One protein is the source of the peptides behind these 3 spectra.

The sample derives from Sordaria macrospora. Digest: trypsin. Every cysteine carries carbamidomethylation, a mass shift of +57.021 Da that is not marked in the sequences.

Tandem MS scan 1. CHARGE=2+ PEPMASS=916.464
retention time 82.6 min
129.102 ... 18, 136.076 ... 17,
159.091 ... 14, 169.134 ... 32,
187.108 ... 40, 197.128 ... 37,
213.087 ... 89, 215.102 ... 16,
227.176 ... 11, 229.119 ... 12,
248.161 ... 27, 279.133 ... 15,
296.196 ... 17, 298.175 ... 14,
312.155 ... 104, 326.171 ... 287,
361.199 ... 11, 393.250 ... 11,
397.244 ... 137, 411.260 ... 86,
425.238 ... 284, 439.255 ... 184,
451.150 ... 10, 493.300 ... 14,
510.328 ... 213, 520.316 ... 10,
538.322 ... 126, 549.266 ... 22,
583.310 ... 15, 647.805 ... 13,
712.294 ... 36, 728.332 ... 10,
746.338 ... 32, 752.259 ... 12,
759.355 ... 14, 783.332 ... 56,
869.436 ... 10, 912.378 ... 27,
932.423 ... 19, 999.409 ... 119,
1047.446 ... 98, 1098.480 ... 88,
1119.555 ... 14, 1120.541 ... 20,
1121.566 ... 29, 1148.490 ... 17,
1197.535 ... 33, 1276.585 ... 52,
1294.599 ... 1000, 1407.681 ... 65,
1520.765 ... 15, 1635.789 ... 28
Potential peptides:
#1 VPDLIPVVSEAM(+31.99)WDTK | strong, 85%
Assigned peaks:
248.161 → y2
549.266 → y4
712.294 → y5
783.332 → y6
912.378 → y7
999.409 → y8
1098.480 → y9
1197.535 → y10
1294.599 → y11
647.805 → y11++
1407.681 → y12
1520.765 → y13
1635.789 → y14
197.128 → b2
312.155 → b3
425.238 → b4
538.322 → b5
129.102 → y1-H2O
1276.585 → y11-H2O
520.316 → b5-H2O
169.134 → a2
397.244 → a4
510.328 → a5
187.108 → int(VS)
213.087 → int(PD)
227.176 → int(LI)
229.119 → int(DL)
296.196 → int(PVV)
326.171 → int(PDL)
439.255 → int(PDLI)
451.150 → int(SEAM(+31.99))
583.310 → int(PVVSEA)
159.091 → immonium W

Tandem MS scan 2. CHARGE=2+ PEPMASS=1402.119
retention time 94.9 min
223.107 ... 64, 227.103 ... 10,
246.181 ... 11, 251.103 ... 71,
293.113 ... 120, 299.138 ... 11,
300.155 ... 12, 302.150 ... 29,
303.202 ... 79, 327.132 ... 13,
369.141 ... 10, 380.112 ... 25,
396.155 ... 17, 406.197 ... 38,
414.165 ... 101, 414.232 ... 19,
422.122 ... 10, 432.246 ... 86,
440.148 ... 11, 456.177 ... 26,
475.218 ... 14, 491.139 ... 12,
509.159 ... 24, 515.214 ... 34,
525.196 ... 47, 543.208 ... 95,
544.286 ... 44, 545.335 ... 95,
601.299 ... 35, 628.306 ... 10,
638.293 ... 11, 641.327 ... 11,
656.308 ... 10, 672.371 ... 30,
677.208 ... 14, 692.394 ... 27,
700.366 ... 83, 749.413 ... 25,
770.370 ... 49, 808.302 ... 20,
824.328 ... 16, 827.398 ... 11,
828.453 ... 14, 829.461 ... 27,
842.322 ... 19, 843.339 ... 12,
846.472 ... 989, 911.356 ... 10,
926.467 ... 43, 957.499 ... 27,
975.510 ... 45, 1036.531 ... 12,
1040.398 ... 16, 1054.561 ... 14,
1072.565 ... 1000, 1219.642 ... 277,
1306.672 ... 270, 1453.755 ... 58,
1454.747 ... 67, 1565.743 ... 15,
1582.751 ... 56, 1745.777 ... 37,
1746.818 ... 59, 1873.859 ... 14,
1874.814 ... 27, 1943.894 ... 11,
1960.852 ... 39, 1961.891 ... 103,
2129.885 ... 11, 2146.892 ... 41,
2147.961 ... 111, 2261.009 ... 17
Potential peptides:
#1 SYYELGESEM(+31.99)EFSFPEPGFLEGVK | strong, 85%
Assigned peaks:
246.181 → y2
303.202 → y3
432.246 → y4
545.335 → y5
692.394 → y6
749.413 → y7
846.472 → y8
975.510 → y9
1072.565 → y10
1219.642 → y11
1306.672 → y12
1453.755 → y13
1582.751 → y14
1745.777 → y15
1961.891 → y17
2147.961 → y19
2261.009 → y20
251.103 → b2
414.165 → b3
543.208 → b4
414.232 → y4-H2O
828.453 → y8-H2O
829.461 → y8-NH3
957.499 → y9-H2O
1054.561 → y10-H2O
1565.743 → y14-NH3
1943.894 → y17-H2O
396.155 → b3-H2O
525.196 → b4-H2O
638.293 → b5-H2O
223.107 → a2
515.214 → a4
227.103 → int(PE)
293.113 → int(YE)
299.138 → int(YY-CO)
300.155 → int(ELG)
302.150 → int(PGF)
327.132 → int(YY)
380.112 → int(SEM(+31.99))
406.197 → int(YEL)
422.122 → int(EM(+31.99)E)
440.148 → int(M(+31.99)EF)
456.177 → int(YYE)
601.299 → int(PGFLEG)
641.327 → int(PEPGFL)
1454.747 → y13 isotope

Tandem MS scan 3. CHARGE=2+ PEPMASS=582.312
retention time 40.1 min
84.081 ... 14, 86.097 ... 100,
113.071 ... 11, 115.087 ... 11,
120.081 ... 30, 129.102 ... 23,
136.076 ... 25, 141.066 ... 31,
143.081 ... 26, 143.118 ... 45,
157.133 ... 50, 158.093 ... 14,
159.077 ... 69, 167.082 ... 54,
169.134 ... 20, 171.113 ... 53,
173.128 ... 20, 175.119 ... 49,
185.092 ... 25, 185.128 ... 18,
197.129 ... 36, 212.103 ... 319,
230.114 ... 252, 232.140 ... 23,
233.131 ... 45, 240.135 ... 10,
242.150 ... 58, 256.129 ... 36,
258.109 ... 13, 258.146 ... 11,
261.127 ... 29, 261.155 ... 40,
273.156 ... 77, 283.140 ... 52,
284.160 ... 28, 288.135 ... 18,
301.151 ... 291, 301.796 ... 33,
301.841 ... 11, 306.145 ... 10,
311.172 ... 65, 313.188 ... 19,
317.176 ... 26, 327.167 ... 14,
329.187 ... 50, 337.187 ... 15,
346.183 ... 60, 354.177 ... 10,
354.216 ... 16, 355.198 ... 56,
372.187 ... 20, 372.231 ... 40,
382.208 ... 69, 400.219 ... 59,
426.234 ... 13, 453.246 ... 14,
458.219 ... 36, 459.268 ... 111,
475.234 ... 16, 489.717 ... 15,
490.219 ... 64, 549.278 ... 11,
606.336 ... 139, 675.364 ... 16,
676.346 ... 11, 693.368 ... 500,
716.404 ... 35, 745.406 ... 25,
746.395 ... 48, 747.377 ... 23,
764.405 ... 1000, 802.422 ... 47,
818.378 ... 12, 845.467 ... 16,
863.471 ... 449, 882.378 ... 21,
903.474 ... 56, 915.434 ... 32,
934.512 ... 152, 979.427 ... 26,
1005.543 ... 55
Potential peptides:
#1 ASAAVASFINGR | very strong, 99%
Assigned peaks:
175.119 → y1
232.140 → y2
346.183 → y3
459.268 → y4
606.336 → y5
693.368 → y6
764.405 → y7
863.471 → y8
934.512 → y9
1005.543 → y10
159.077 → b2
230.114 → b3
301.151 → b4
400.219 → b5
158.093 → y1-NH3
675.364 → y6-H2O
676.346 → y6-NH3
746.395 → y7-H2O
747.377 → y7-NH3
845.467 → y8-H2O
141.066 → b2-H2O
212.103 → b3-H2O
283.140 → b4-H2O
382.208 → b5-H2O
453.246 → b6-H2O
273.156 → a4
115.087 → int(AA-CO)
143.081 → int(AA)
143.118 → int(AV-CO)
171.113 → int(AV)
240.135 → int(VAS-H2O)
242.150 → int(AAV)
258.146 → int(VAS)
288.135 → int(ASF-H2O)
306.145 → int(ASF)
313.188 → int(AAVA)
86.097 → immonium L/I
120.081 → immonium F

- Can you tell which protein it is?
  Elongation factor 3 (SMACR_03040, A0A8S8ZNZ7).

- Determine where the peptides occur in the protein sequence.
  ASAAVASFINGR (32-43), VPDLIPVVSEAMWDTK (174-189), SYYELGESEMEFSFPEPGFLEGVK (649-672).

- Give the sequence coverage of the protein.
  Residue count: 52 covered of 1056 total (5%).